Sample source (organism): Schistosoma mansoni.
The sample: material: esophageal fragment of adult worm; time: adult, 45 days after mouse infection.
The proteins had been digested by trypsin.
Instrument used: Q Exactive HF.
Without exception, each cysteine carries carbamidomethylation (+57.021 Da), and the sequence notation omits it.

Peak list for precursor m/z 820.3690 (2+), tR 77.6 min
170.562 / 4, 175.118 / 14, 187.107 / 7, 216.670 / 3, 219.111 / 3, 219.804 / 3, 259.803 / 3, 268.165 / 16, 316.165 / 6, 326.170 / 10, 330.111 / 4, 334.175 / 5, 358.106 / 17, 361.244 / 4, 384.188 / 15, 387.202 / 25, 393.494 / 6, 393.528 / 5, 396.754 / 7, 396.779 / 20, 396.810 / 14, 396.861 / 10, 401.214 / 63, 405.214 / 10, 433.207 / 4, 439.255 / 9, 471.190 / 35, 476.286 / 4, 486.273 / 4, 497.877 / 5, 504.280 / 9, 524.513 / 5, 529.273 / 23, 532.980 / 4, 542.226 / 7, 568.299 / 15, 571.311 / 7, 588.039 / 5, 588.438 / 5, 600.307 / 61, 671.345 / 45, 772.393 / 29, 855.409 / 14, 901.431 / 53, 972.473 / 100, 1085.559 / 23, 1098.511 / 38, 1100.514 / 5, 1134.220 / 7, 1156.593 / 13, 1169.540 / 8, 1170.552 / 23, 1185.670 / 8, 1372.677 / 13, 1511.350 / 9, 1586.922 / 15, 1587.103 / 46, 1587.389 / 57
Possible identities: no confident match
Observed mass: 1638.723 Da